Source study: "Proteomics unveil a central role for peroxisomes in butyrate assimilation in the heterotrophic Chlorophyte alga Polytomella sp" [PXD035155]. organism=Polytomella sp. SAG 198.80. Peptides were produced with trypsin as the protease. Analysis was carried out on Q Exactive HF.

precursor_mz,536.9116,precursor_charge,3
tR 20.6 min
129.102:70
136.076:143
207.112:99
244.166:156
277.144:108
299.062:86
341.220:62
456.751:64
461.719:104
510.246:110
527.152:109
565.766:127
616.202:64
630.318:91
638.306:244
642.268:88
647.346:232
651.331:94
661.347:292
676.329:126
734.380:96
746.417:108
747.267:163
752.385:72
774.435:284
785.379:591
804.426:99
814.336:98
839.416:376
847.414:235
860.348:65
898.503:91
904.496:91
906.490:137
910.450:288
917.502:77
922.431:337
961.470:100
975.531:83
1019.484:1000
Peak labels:
638.31	y4
785.38	y5
922.43	y6
461.72	y6++
1019.48	y7
510.25	y7++
565.77	y8-NH3++
136.08	imm(Y)
Match: TTGSDQPHFYNWR (probable)
PTMs: none
Bonds covered: 4 of 12
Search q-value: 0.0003
Stretches of unproven order: T1-Q6, Y10-R13